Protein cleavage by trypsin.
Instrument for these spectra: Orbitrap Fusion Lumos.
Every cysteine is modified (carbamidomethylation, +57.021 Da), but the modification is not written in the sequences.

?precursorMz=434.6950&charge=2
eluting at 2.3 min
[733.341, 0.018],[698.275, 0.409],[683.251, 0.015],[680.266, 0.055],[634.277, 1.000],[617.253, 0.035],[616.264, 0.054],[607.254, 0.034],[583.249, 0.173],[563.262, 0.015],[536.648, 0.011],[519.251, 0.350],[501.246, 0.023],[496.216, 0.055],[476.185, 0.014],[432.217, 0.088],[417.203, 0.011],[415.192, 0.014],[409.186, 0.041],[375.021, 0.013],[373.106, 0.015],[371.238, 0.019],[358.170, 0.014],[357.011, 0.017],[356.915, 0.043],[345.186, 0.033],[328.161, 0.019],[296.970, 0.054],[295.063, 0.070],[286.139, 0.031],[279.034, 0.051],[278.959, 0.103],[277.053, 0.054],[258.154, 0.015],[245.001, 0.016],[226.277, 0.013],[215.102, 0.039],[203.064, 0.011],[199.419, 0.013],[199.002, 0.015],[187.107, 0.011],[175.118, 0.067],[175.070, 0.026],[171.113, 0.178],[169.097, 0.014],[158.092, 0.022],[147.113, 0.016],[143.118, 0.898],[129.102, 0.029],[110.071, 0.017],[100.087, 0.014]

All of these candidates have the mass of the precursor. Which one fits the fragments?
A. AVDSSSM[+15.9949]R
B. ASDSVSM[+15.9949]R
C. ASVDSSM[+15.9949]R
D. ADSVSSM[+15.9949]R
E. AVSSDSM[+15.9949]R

Answer: A
The b and y ions that match come to 7 for A, 2 for B, 3 for C, 3 for D and 4 for E.

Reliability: near certain, 99%
Explained peaks:
ion	m/z
y1	175.118
y3	409.186
y4	496.216
y5	583.249
y6	698.275
b2	171.113
b3	286.139
y1-NH3	158.092
y2-CH4SO	258.154
y3-CH4SO	345.186
y4-CH4SO	432.217
y5-CH4SO	519.251
y6-CH4SO	634.277
y6-H2O	680.266
y7-CH4SO	733.341
a2	143.118
int SS	175.070
int VD-CO	187.107
int DS	203.064
int VD	215.102